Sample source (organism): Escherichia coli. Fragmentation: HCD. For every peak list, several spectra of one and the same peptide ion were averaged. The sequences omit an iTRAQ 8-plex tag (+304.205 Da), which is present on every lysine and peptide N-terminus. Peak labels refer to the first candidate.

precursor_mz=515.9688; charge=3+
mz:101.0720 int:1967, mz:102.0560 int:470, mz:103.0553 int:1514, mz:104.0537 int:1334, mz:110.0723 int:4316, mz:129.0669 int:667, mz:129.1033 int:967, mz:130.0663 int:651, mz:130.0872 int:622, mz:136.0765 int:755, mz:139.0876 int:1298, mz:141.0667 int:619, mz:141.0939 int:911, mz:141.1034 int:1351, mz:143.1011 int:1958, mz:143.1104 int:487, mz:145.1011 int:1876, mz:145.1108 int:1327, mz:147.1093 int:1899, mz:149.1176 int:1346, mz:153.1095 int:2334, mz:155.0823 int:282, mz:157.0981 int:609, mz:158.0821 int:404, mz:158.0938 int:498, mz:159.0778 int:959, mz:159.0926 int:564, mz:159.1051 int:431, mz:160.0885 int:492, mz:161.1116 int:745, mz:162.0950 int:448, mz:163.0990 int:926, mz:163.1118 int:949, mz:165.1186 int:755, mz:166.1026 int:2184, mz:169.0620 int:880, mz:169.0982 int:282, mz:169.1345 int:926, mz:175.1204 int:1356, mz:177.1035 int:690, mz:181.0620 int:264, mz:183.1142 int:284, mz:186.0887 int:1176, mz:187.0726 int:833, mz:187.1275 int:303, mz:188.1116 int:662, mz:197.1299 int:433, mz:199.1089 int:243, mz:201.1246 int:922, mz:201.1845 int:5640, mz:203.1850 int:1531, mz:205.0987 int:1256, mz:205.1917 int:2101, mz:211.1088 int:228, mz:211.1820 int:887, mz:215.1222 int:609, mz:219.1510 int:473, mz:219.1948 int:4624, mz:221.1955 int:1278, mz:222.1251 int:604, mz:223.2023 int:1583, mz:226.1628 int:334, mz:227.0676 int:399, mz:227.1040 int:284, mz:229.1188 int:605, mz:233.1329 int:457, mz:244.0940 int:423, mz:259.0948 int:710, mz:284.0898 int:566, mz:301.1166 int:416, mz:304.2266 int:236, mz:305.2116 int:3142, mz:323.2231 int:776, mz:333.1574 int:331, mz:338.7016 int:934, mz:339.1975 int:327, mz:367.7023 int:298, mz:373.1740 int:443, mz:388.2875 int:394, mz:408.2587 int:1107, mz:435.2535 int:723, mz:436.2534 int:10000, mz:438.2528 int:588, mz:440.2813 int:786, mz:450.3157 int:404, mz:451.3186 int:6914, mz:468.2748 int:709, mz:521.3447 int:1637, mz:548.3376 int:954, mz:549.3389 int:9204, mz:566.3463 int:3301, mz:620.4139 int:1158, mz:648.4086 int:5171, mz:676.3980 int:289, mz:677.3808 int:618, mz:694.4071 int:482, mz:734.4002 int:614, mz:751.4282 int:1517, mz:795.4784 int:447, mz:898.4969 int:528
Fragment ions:
| m/z | ion |
|---|---|
| 451.3186 | y1 |
| 226.1628 | y1++ |
| 566.3463 | y2 |
| 694.4071 | y3 |
| 751.4282 | y4 |
| 898.4969 | y5 |
| 436.2534 | b1 |
| 549.3389 | b2 |
| 648.4086 | b3 |
| 795.4784 | b4 |
| 548.3376 | y2-H2O |
| 676.3980 | y3-H2O |
| 677.3808 | y3-NH3 |
| 338.7016 | y3-H2O++ |
| 339.1975 | y3-NH3++ |
| 734.4002 | y4-NH3 |
| 367.7023 | y4-NH3++ |
| 408.2587 | a1 |
| 521.3447 | a2 |
| 620.4139 | a3 |
| 301.1166 | int GQD |
| 333.1574 | int FGQ |
| 101.0720 | imm(Q) |
| 104.0537 | imm(M) |
| 305.2116 | cleaved tag |
Peptide: MLVFGQDK
Confidence: confident
Alternative assignments: none found
PTMs: only the fixed ones
Elemental formula: C56[13C]14H116N16[15N]2O18S
Matched intensity: 42%
Backbone bonds with an ion: 7 of 7
Protein match: ATP-dependent Clp protease ATP-binding subunit ClpA (clpA, P0ABH9)
Protein positions: 458-465
Protein's organism: Escherichia coli